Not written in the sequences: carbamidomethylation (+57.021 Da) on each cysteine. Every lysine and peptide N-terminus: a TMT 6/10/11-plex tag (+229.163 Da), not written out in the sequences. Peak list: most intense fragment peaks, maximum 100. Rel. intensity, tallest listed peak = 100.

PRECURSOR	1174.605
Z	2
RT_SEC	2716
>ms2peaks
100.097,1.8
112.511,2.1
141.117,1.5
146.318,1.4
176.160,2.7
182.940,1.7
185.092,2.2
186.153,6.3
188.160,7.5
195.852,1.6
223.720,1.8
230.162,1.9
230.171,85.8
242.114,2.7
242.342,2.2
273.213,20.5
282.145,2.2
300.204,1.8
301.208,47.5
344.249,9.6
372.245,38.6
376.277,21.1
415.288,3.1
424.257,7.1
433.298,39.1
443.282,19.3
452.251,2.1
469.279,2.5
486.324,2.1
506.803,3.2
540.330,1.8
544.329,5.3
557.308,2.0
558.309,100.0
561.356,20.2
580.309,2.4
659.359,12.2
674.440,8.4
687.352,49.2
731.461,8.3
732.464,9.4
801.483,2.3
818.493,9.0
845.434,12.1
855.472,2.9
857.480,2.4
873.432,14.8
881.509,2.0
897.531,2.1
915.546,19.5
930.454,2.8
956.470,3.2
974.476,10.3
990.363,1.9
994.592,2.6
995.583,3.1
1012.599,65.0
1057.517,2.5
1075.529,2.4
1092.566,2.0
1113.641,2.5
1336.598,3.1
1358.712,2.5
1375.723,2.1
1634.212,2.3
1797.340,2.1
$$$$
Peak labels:
mz,ion
185.092,internal PS
230.171,whole tag
242.114,internal PSG
273.213,a1
282.145,internal PPS
301.208,b1
344.249,a2
372.245,b2
376.277,y1
415.288,a3
433.298,y2
443.282,b3
452.251,internal PPSGL
544.329,y3-NH3
558.309,b4
561.356,y3
580.309,internal PPSGLQ
659.359,a5
674.440,y4
687.352,b5
731.461,y5
818.493,y6
845.434,a6
873.432,b6
897.531,y7-H2O
915.546,y7
956.470,b7-H2O
974.476,b7
994.592,y8-H2O
995.583,y8-NH3
1012.599,y8
1057.517,b8-H2O
1075.529,b8
1113.641,y9
1336.598,b10
Hits:
1) AAADEWTTCTPPSGLQGK, probability 99%
Modified residues: only the fixed ones; Elemental formula: C96[13C]8H164N24[15N]2O33S; Theoretical neutral mass: 2347.1884 Da; Matched intensity: 88%; Bond coverage: 17 of 17; Protein match: Titin (Ttn, A2ASS6); Location: 26833-26850; Precursor neutral mass: 2347.195 Da

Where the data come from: The sample material stems from Mus musculus. Sample details: strain: C57BL/6 background; material: tibialis anterior muscle; health: mixed: healthy and Duchenne muscular dystrophy models; time: 16 weeks of age; multiplexed genotypes: wild type, mdx, mdx52 (3 mice each); fraction: IEF fraction 38. Cleavage enzyme: trypsin. Instrument used: Q Exactive. Fragmentation used: HCD.